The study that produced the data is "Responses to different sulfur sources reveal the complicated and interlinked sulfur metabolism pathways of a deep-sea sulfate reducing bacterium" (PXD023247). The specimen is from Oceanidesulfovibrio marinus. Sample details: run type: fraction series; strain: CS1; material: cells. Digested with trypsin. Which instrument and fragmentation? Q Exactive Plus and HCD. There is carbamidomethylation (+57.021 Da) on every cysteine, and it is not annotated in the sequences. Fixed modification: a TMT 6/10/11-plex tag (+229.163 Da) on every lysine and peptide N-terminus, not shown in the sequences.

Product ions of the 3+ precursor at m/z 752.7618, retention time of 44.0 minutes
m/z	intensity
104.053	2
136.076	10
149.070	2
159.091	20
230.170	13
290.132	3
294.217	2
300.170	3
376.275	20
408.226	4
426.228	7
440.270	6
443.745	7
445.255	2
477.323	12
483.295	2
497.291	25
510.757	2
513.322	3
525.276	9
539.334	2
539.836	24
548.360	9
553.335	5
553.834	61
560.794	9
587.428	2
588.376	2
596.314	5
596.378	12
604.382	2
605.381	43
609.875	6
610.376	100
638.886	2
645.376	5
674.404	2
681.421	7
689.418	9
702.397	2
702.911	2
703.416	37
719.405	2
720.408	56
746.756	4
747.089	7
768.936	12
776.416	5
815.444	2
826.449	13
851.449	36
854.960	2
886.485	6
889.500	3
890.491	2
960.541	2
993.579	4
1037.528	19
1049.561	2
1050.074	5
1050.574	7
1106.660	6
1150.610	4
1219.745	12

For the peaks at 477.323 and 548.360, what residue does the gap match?
Peak-to-peak difference 71.037; matches alanine (A), residue mass 71.037.

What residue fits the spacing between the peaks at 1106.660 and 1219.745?
The gap equals 113.085 and corresponds to leucine or isoleucine (L/I), which has a residue mass of 113.084.

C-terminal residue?
K (lysine).

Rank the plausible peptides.
KYENLLWMN(+0.98)GATK
Conf.: very high, 99%

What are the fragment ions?
- y_1, 376.275
- y_2, 477.323
- y_3, 548.360
- y_4, 605.381
- y_5, 720.408
- y_6, 851.449
- y_6++, 426.228
- y_7, 1037.528
- y_8, 1150.610
- b_1, 587.428
- b_1++, 294.217
- b_3++, 440.270
- b_4, 993.579
- b_4++, 497.291
- b_5, 1106.660
- b_5++, 553.834
- b_6, 1219.745
- b_6++, 610.376
- b_7++, 703.416
- b_8++, 768.936
- b_9++, 826.449
- b_10++, 854.960
- y_5-H2O, 702.397
- y_7-NH3++, 510.757
- precursor-H2O+++, 746.756
- precursor-NH3+++, 747.089
- int. LW, 300.170
- imm(M), 104.053
- imm(Y), 136.076
- imm(W), 159.091
- tag ion, 230.170

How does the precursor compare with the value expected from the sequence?
Taking 752.7604 as the calculated m/z, the error equals +1.9 ppm.

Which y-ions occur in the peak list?
y1, y2, y3, y4, y5, y6, y7 and y8.